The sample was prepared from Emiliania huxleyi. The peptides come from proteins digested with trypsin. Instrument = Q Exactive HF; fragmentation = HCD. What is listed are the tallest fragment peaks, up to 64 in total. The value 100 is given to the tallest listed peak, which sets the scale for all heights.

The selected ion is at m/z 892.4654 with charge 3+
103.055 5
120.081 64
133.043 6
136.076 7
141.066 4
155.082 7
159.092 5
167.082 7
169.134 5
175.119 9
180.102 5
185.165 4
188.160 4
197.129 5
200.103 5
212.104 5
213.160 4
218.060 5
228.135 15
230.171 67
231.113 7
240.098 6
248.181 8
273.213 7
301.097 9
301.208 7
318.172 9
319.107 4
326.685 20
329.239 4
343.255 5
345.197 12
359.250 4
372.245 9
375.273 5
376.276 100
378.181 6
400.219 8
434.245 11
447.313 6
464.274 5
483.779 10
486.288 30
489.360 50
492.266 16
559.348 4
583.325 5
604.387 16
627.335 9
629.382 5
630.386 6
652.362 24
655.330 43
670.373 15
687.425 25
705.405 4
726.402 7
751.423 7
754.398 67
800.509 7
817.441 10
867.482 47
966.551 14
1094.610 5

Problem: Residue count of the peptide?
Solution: Number of residues: 19.

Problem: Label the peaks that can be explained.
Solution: 376.276 is y1 +K[TMT6plex]; 489.360 is y2 +I; 604.387 is y3 +D; 751.423 is y4 +M[Oxidation]; 345.197 is b1 +[TMT6plex]-D; 492.266 is b2 +F; 655.330 is b3 +Y; 754.398 is b4 +V; 867.482 is b5 +I; 966.551 is b6 +V; 1094.610 is b7 +Q; 359.250 is y1-NH3; 687.425 is y4-CH4SO; 800.509 is y5-CH4SO; 464.274 is a2; 627.335 is a3; 726.402 is a4; 185.165 is int VI-CO; 200.103 is int QA; 213.160 is int VI; 218.060 is int C[Carbamidomethyl]G; 228.135 is int VQ; 301.097 is int C[Carbamidomethyl]GT-H2O; 319.107 is int C[Carbamidomethyl]GT; 120.081 is imm F; 133.043 is imm C(cam); 136.076 is imm Y; 230.171 is whole tag

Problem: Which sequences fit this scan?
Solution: {"[TMT6plex]-DFYVIVQAAC[Carbamidomethyl]GTEQIM[Oxidation]DIK[TMT6plex]": 0.99}